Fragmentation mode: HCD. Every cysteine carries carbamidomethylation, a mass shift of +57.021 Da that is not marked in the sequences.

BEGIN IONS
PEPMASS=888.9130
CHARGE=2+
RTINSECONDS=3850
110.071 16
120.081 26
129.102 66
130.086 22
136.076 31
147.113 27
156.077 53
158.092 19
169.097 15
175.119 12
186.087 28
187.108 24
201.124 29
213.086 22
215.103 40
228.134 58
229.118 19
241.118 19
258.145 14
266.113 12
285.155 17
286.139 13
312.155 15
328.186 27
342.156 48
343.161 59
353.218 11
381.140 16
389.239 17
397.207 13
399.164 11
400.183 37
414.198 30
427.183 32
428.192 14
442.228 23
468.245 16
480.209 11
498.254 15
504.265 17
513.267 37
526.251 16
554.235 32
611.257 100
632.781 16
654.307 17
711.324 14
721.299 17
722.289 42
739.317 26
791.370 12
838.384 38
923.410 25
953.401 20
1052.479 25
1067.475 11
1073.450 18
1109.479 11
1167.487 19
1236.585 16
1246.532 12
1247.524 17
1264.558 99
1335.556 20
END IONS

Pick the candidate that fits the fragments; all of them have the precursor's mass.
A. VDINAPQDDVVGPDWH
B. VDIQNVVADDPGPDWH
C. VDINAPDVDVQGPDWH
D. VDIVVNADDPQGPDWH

Option C. Matches (b and y ions) = 11 for A, 6 for B, 13 for C and 7 for D.

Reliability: 0.99
Matched peaks: 110.071 [imm H]; 156.077 [y1]; 158.092 [internal-NA-CO]; 169.097 [internal-AP]; 186.087 [internal-NA]; 187.108 [a2]; 201.124 [internal-DI-CO]; 213.086 [internal-PD]; 215.103 [b2]; 228.134 [internal-IN]; 229.118 [internal-DI]; 285.155 [internal-VQG]; 312.155 [internal-PDV]; 328.186 [b3]; 342.156 [y2]; 343.161 [internal-DIN]; 399.164 [internal-PDW]; 400.183 [internal-DVQG]; 414.198 [internal-DINA]; 427.183 [internal-PDVD]; 442.228 [b4]; 513.267 [b5]; 526.251 [internal-PDVDV]; 554.235 [y4]; 611.257 [y5]; 632.781 [y11 2+]; 654.307 [internal-PDVDVQ]; 721.299 [y6-H2O]; 722.289 [y6-NH3]; 739.317 [y6]; 838.384 [y7]; 1052.479 [y9]; 1247.524 [y11-NH3]; 1264.558 [y11]